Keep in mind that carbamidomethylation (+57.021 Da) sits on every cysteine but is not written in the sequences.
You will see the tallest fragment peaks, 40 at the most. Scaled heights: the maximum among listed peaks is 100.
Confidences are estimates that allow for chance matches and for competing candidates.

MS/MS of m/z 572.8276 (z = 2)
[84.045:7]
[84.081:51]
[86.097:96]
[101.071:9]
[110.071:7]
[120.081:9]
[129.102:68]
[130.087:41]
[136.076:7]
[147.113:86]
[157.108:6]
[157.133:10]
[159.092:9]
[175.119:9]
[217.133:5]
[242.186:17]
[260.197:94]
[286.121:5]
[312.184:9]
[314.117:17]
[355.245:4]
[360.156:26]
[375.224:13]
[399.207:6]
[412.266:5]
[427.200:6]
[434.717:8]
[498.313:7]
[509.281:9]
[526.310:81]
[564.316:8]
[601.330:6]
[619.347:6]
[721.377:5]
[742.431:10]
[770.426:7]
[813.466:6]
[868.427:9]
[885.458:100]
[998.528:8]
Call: RVVGNPFDLK (very high)
Modified residues: none
Calculated monoisotopic mass: 1143.6400 Da
Protein: aldehyde dehydrogenase (NAD(+)) (LOC127367446, A0A8C4I7D7)
Location: 383-392
Measured neutral mass: 1143.641 Da
Order not fixed by the main ion series: R1-V3
Peak identities: imm K-NH3 (84.081); imm L/I (86.097); imm F (120.081); y1-H2O (129.102); y1-NH3 (130.087); y1 (147.113); y2-H2O (242.186); y2 (260.197); b6^2 (312.184); b3 (355.245); int. PFD (360.156); y3 (375.224); b4 (412.266); b8-NH3^2 (434.717); a5 (498.313); b5-NH3 (509.281); b5 (526.310); p-NH3^2 (564.316); y5-H2O (601.330); y5 (619.347); b7 (770.426); b8-NH3 (868.427); b8 (885.458)

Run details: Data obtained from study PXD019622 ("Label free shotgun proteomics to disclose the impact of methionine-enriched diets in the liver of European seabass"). Biological source: Dicentrarchus labrax. Sample conditions: material: liver; time: 85 days of feeding. For digestion, trypsin was used. Acquisition instrument: Q Exactive.